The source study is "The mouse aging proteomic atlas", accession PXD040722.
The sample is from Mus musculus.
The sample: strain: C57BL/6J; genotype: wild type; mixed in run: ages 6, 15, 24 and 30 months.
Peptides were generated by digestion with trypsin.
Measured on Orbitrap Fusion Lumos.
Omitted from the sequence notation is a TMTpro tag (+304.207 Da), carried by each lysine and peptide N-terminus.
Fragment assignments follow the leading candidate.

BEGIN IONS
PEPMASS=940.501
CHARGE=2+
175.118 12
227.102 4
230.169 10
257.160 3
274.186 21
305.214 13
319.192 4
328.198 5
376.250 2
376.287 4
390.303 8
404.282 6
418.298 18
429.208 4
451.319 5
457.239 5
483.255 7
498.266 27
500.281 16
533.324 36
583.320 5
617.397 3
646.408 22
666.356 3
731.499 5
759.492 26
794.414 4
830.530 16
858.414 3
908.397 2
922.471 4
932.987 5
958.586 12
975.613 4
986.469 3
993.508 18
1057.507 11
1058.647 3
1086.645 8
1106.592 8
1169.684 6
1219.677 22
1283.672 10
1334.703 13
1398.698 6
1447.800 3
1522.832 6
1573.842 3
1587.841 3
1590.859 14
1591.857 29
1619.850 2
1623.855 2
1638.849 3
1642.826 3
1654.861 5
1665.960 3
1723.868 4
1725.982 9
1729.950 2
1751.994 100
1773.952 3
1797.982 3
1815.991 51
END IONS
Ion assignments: 175.12 y1 +R, 274.19 y2 +V, 500.28 y4 +PE, 418.30 b1 +L, 533.32 b2 +D, 646.41 b3 +L, 759.49 b4 +I, 830.53 b5 +A, 958.59 b6 +Q, 1086.65 b7 +Q, 257.16 y2-NH3, 483.26 y4-NH3, 583.32 y5-CH4SO, 858.41 y7-CH4SO, 986.47 y8-CH4SO, 1057.51 y9-CH4SO, 1283.67 y11-CH4SO, 1398.70 y12-CH4SO, 1169.68 b8-CH4SO, 390.30 a1, 731.50 a4, 1058.65 a7, 305.21 cleaved tag
Peptide: LDLIAQQM[Oxidation]M[Oxidation]PEVR, 99%
Calculated monoisotopic mass: 1878.9868 Da
Intensity explained: 40%
Backbone bonds with an ion: 10 of 12
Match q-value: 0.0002
Species: Mus musculus
Neutral mass: 1878.987 Da
Residues whose order the peaks leave open: P10-E11